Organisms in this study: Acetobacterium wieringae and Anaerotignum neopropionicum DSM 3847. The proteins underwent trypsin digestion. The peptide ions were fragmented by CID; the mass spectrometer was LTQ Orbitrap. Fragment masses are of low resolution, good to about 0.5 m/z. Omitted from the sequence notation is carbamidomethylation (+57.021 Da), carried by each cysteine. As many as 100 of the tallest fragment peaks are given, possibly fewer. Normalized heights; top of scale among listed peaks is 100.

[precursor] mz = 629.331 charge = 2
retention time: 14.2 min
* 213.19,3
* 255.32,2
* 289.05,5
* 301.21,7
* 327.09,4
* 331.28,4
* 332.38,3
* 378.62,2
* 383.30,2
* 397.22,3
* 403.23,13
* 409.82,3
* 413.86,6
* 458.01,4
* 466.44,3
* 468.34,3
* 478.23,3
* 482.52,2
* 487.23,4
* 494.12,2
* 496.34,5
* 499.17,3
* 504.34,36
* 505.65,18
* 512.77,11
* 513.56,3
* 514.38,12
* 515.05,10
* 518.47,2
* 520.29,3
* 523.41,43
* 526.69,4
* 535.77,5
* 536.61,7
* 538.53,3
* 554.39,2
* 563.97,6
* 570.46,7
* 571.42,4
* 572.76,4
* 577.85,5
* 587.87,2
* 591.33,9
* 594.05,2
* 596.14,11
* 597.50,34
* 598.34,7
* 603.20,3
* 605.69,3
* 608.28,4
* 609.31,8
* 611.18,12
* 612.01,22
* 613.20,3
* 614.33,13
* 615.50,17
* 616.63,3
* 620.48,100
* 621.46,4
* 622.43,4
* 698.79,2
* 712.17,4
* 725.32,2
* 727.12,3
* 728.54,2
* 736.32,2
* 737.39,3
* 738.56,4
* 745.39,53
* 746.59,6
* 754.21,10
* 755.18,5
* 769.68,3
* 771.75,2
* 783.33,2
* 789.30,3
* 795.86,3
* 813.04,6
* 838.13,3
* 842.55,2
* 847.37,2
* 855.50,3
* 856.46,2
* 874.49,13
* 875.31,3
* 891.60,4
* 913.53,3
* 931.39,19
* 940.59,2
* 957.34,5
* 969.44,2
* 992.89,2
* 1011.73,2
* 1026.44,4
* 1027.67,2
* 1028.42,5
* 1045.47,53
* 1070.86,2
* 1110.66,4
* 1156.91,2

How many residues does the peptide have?
Number of residues: 12.

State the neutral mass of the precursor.
The neutral mass is 1256.647 Da, from (m/z − 1.00728) × 2.

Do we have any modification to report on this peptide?
No modification to report.

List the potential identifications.
1. LVNGELQTNGGR	near certain

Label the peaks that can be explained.
213.19 -> b2, 289.05 -> y3, 327.09 -> b3, 403.23 -> y4, 487.23 -> y5-NH3, 496.34 -> b5-NH3, 504.34 -> y5, 514.38 -> y10-H2O^2+, 523.41 -> y10^2+, 608.28 -> b6-H2O, 609.31 -> b6-NH3, 614.33 -> y6-H2O, 620.48 -> precursor-H2O^2+, 736.32 -> b7-H2O, 737.39 -> b7-NH3, 745.39 -> y7, 754.21 -> b7, 755.18 -> b7 isotope, 855.50 -> b8, 874.49 -> y8, 875.31 -> y8 isotope, 913.53 -> y9-H2O, 931.39 -> y9, 969.44 -> b9, 1026.44 -> b10, 1045.47 -> y10

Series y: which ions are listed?
y3, y4, y5, y7, y8, y9 and y10.

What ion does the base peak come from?
That's precursor-H2O^2+ at m/z 620.48, in other words the whole peptide after loss of water.

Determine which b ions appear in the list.
b2, b3, b7, b8, b9 and b10.